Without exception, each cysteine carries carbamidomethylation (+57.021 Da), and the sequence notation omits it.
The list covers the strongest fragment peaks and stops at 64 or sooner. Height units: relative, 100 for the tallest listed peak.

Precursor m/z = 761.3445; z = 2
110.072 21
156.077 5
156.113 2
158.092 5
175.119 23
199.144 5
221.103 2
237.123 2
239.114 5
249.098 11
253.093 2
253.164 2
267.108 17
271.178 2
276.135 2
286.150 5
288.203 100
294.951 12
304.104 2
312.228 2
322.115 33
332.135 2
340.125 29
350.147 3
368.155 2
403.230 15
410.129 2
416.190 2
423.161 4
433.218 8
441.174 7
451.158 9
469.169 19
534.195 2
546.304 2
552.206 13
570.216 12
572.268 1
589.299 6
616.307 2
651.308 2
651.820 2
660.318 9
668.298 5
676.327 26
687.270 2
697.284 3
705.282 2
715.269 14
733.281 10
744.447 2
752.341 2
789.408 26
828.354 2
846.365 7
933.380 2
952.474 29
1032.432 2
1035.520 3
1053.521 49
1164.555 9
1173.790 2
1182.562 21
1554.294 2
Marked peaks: 110.072 = imm H; 158.092 = y1-NH3; 175.119 = y1; 239.114 = internal HE-CO; 249.098 = internal HE-H2O; 253.093 = internal DH; 267.108 = internal HE; 271.178 = y2-NH3; 288.203 = y2; 322.115 = b3-H2O; 340.125 = b3; 350.147 = internal HET-H2O; 368.155 = internal HET; 403.230 = y3; 441.174 = a4; 451.158 = b4-H2O; 469.169 = b4; 552.206 = b5-H2O; 570.216 = b5; 572.268 = y5-NH3; 589.299 = y5; 651.308 = y11-H2O 2+; 660.318 = y11 2+; 676.327 = y6; 705.282 = a6; 715.269 = b6-H2O; 733.281 = b6; 752.341 = precursor-H2O 2+; 789.408 = y7; 828.354 = b7-H2O; 846.365 = b7; 952.474 = y8; 1035.520 = y9-H2O; 1053.521 = y9; 1164.555 = y10-H2O; 1182.562 = y10
Proposed peptide: SDHETYLSADDLR - 0.99
Modified residues: none; Molecular formula: C63H96N18O26; Calculated mass: 1520.6743 Da; Bonds covered: 10 of 12; Taxon: Homo sapiens; Precursor neutral mass: 1520.674 Da; Order not shown by the fragments: S1-D2, A9-D10

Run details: The biological material was derived from Homo sapiens. Fragmentation | HCD.